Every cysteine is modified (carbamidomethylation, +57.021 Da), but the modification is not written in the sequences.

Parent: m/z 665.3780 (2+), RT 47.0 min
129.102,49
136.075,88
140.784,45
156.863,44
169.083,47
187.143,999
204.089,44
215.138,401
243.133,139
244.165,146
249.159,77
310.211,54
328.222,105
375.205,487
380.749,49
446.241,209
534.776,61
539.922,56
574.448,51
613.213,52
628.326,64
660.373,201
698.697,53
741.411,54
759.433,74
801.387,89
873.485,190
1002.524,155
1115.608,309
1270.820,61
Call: TILENVTLAPMK
Assignment confidence: near certain, 99%
Modifications: none; Formula: C59H104N14O18S; Precursor mass error: +3.1 ppm; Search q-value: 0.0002; Source protein: ABC-type polar-amino-acid transporter (MSMEI_2661, I7G996); Position in protein: 112-123; Species: Mycolicibacterium smegmatis
Marked peaks:
mz,ion
129.102,y1-H2O
187.143,a2
215.138,b2
243.133,LE internal
310.211,b3-H2O
328.222,b3
375.205,y3
446.241,y4
660.373,y6
759.433,y7
873.485,y8
1002.524,y9
1115.608,y10

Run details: Sample from Mycolicibacterium smegmatis. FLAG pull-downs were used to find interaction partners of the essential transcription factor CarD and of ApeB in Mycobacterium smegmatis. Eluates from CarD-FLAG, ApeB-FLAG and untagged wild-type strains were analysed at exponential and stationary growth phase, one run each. Recorded for this sample: material: cells; genotype: wild type (untagged); time: stationary phase (24 h); medium: Middlebrook 7H9 with 0.2% glycerol and 0.05% Tween 80; extract: anti-FLAG immunoprecipitation eluate. Cleavage enzyme: trypsin. Peptides were fragmented with HCD and the spectra were recorded on Orbitrap Fusion Lumos.